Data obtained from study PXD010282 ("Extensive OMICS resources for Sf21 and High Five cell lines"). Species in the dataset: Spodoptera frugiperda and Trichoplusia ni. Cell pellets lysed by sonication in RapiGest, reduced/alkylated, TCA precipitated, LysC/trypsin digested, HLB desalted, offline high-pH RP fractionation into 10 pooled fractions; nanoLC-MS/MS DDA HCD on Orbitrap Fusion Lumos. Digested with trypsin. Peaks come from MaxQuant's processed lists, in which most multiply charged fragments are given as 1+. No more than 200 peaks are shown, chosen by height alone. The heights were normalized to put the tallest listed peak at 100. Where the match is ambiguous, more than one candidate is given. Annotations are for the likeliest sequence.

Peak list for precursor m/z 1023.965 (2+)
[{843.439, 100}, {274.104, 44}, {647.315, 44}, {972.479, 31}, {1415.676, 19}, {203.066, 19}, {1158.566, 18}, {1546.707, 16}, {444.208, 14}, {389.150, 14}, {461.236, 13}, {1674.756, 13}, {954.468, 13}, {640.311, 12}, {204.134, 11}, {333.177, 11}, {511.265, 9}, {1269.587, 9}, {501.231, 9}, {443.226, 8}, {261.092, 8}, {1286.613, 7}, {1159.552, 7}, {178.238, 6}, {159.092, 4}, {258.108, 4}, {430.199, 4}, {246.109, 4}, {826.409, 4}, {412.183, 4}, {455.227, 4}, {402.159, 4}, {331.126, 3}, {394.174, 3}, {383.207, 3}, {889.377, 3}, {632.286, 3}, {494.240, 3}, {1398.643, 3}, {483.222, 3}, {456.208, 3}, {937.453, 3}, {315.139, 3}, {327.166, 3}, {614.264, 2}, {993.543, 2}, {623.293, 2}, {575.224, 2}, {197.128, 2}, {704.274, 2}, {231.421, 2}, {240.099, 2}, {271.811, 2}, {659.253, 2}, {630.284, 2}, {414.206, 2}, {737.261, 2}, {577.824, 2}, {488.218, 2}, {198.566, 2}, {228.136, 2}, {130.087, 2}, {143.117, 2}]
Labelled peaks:
y7 843.439
b3 274.104
y5 647.315
y8 972.479
y11 1415.676
b2 203.066
y9 1158.566
y12 1546.707
y4-17 444.208
int MEQ 389.150
y4 461.236
y14 1674.756
y8-18 954.468
int PVWQE 640.311
y2 204.134
y3 333.177
int PVWQ 511.265
y10-17 1269.587
b6 501.231
y4-18 443.226
int ME 261.092
y10 1286.613
imm(W) 159.092
int EQ 258.108
b5 430.199
a3 246.109
y7-17 826.409
b5-18 412.183
int PVW 383.207
b9 889.377
y11-17 1398.643
b6-18 483.222
b7-18 614.264
int PV 197.128
int EQ-18 240.099
y5-17 630.284
int AVG 228.136
y1-17 130.087
Rank 1: SDAVGAMEQWEPVWQEGK [near certain, 99%]
Modified residues: none
Formula: C90H131N23O30S
Calculated monoisotopic mass: 2045.9153 Da
Explained intensity: 87%
Bonds covered: 14 of 17
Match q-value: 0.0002
Taxon: Trichoplusia ni
Stretches of unproven order: S1-D2, P12-V13, G17-K18